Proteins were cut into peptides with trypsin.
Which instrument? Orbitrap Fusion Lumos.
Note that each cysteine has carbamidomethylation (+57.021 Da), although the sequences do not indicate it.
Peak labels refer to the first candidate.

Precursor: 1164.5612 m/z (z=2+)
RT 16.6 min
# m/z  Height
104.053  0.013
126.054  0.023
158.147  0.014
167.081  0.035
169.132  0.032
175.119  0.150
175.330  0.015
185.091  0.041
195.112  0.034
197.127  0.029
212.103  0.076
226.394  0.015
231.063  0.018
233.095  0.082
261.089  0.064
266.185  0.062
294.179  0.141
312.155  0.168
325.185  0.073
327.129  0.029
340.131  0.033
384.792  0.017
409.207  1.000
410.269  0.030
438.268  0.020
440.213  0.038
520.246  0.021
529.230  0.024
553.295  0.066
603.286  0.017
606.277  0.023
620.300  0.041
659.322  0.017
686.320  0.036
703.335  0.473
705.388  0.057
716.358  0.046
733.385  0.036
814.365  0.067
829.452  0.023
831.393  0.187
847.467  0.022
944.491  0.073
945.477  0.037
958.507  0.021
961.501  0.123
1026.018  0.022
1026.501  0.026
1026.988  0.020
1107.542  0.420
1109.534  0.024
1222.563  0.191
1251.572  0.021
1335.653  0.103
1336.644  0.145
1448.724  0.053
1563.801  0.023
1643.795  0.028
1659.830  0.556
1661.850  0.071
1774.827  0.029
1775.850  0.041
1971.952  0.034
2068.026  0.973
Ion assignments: y1 (175.119) | y5 (606.277) | y6 (703.335) | y7 (831.393) | y9 (1107.542) | y10 (1222.563) | y11 (1335.653) | y12 (1448.724) | y14 (1659.830) | y18 (2068.026) | b2 (261.089) | y7-NH3 (814.365) | y11-H2O(2+) (659.322) | y12-NH3(2+) (716.358) | y18-NH3(2+) (1026.018) | b3-H2O (340.131) | a2 (233.095) | PS-H2O internal (167.081) | PV-CO internal (169.132) | PS internal (185.091) | PP internal (195.112) | PV internal (197.127) | PN internal (212.103) | PPV internal (294.179) | PVD internal (312.155) | PNI internal (325.185) | DPN internal (327.129) | PPVD internal (409.207) | PNIL internal (438.268) | DPNI internal (440.213) | PNILD internal (553.295) | PPVDPN internal (620.300) | immonium M (104.053)
Best hit: EMPPVDPNILDYIQPSTQDR
Posterior probability: 98%
Calculated monoisotopic mass: 2327.1104 Da; Precursor mass error: -1.1 ppm; Explained intensity: 82%; Bond coverage: 10 of 19; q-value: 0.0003